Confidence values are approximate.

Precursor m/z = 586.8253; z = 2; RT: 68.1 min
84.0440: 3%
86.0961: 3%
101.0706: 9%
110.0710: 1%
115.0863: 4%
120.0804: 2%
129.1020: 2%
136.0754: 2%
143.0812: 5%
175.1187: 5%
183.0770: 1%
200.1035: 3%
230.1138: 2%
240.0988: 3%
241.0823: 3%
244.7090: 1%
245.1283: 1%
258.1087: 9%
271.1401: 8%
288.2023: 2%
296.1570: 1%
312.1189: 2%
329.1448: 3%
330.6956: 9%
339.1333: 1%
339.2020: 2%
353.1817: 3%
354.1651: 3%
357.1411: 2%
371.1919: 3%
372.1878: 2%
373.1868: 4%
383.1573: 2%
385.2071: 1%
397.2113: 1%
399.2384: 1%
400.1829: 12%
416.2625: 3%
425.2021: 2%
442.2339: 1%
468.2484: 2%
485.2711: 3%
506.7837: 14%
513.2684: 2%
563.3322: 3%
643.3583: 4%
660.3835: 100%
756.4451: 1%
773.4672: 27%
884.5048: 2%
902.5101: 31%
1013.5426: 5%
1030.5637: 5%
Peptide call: AAQELPFQLR
Posterior probability: 0.99
Monoisotopic mass: 1171.6350 Da; Precursor mass error: +0.9 ppm; Bonds covered: 8 of 9
Ions assigned:
84.0440: 3% <E-H2O immonium>
86.0961: 3% <L/I immonium>
101.0706: 9% <Q immonium>
110.0710: 1% <unassigned>
115.0863: 4% <a2>
120.0804: 2% <F immonium>
129.1020: 2% <unassigned>
136.0754: 2% <unassigned>
143.0812: 5% <b2>
175.1187: 5% <y1>
183.0770: 1% <unassigned>
200.1035: 3% <AQ internal>
230.1138: 2% <QE-CO internal>
240.0988: 3% <QE-H2O internal>
241.0823: 3% <unassigned>
244.7090: 1% <unassigned>
245.1283: 1% <PF internal>
258.1087: 9% <QE internal>
271.1401: 8% <b3>
288.2023: 2% <y2>
296.1570: 1% <unassigned>
312.1189: 2% <unassigned>
329.1448: 3% <AQE internal>
330.6956: 9% <y5²⁺>
339.1333: 1% <unassigned>
339.2020: 2% <unassigned>
353.1817: 3% <QEL-H2O internal>
354.1651: 3% <unassigned>
357.1411: 2% <unassigned>
371.1919: 3% <QEL internal>
372.1878: 2% <a4>
373.1868: 4% <PFQ internal>
383.1573: 2% <b4-NH3>
385.2071: 1% <unassigned>
397.2113: 1% <unassigned>
399.2384: 1% <y3-NH3>
400.1829: 12% <b4>
416.2625: 3% <y3>
425.2021: 2% <unassigned>
442.2339: 1% <unassigned>
468.2484: 2% <QELP internal>
485.2711: 3% <a5>
506.7837: 14% <y8-H2O²⁺>
513.2684: 2% <b5>
563.3322: 3% <y4>
643.3583: 4% <y5-NH3>
660.3835: 100% <y5>
756.4451: 1% <y6-NH3>
773.4672: 27% <y6>
884.5048: 2% <y7-H2O>
902.5101: 31% <y7>
1013.5426: 5% <y8-NH3>
1030.5637: 5% <y8>

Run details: Source organism: Toxoplasma gondii ME49. Sample conditions: strain: ME49; extract: in-gel tryptic digest. Peptides were generated by digestion with trypsin. Data were collected on Orbitrap Eclipse.